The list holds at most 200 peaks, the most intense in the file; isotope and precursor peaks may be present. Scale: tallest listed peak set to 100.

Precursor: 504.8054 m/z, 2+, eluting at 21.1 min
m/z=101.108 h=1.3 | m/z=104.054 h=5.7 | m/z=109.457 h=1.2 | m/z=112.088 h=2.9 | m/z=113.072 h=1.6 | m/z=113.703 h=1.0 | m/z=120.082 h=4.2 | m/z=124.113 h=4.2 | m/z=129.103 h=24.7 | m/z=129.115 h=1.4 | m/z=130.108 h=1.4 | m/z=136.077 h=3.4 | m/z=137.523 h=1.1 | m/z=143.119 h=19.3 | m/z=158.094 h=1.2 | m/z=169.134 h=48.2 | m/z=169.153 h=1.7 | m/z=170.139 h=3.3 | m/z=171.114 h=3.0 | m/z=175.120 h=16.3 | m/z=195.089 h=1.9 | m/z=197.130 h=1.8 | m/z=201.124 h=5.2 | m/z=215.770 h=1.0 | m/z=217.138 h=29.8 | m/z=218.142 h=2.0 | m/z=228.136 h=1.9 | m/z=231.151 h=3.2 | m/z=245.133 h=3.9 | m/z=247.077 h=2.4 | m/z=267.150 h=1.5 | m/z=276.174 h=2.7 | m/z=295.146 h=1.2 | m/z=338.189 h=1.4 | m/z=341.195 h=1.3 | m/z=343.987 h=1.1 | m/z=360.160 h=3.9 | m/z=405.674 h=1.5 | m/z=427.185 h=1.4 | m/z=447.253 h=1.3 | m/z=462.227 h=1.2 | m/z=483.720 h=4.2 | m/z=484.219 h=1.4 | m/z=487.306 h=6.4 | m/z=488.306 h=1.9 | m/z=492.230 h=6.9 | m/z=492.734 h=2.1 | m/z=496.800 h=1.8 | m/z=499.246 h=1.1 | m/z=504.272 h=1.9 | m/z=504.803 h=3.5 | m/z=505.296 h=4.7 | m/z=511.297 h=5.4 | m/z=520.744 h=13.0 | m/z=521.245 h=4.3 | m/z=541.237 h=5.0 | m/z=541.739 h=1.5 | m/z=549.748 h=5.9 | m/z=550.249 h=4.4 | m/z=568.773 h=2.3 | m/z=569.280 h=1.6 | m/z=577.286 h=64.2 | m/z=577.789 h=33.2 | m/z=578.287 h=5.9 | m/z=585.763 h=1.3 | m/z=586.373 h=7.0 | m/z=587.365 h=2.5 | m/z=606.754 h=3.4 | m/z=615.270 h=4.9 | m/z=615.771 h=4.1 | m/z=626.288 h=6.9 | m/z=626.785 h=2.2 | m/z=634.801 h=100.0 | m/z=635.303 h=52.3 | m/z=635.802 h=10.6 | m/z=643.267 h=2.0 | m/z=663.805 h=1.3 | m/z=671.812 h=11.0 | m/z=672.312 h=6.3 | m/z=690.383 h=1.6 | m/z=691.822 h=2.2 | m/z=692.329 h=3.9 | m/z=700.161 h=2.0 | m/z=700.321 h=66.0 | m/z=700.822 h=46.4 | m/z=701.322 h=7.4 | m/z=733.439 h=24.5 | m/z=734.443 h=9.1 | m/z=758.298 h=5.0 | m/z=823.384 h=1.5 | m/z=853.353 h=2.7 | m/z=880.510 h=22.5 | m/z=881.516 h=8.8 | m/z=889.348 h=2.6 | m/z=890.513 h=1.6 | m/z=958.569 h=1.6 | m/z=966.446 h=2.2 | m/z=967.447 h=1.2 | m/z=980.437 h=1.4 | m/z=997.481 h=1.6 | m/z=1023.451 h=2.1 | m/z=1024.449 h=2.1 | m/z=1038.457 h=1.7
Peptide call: KFFVAQLR
ID confidence: fairly high
Chemical formula: C49H77N13O10
Backbone bonds with an ion: 5 of 7
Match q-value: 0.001
Protein: Class I SAM-dependent methyltransferase (C3Y92_20080, A0A4P6HRT5)
Protein positions: 232-239
Observed mass: 1007.596 Da
Order not fixed by the main ion series: A5-L7
Ions assigned:
m/z 733.439: y6+
m/z 880.510: y7+
m/z 175.120: y1+
m/z 734.443: y6+ 13C
m/z 881.516: y7+ 13C
m/z 586.373: y5+
m/z 487.306: y4+
m/z 120.082: immonium F
m/z 112.088: immonium R-NH3
m/z 276.174: b2+
m/z 488.306: y4+ 13C
m/z 129.115: immonium R
m/z 101.108: a1+
m/z 158.094: y1-NH3+

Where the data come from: Conditions of this sample: material: cells; genotype: wild type; treatment: electron donor: ethanol; dose: 20 mM; medium: sulfate basal medium with cobalt and vitamin B12; time: mid-exponential phase. Digestion of the proteins employed trypsin. Spectra were acquired by HCD fragmentation; the instrument was Orbitrap Exploris 480.